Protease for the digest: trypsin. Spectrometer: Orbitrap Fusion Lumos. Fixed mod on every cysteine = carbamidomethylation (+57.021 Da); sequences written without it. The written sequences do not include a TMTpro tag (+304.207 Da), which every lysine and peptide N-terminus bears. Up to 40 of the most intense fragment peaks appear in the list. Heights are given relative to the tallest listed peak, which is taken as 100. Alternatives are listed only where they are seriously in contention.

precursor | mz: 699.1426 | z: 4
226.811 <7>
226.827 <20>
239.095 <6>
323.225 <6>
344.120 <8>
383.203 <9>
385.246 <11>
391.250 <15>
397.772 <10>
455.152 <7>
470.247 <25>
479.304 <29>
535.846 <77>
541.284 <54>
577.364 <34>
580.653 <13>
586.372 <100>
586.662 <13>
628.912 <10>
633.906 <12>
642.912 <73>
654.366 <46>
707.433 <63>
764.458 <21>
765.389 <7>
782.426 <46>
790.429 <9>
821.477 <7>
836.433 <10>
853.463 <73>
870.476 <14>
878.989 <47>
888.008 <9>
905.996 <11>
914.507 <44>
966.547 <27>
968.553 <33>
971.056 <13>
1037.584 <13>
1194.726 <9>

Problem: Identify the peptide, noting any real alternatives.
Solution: GKYITIENNDALAQLAGHTR (0.99)

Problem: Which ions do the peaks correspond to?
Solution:
ion	m/z
y4	470.25
y5	541.28
y6	654.37
y7	782.43
y8	853.46
y9	966.55
y10	1037.58
b2 2+	397.77
b3 2+	479.30
b4 2+	535.85
b5 2+	586.37
b6 2+	642.91
b7 2+	707.43
b8 2+	764.46
b9 2+	821.48
b10 2+	878.99
b11 2+	914.51
b12 2+	971.06
y7-NH3 2+	383.20
y8-NH3	836.43
b5-H2O 2+	577.36
b6-H2O 2+	633.91
b10-NH3 2+	870.48
b11-NH3 2+	906.00
int. NND	344.12

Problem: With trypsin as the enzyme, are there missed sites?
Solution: n = 1; after K2.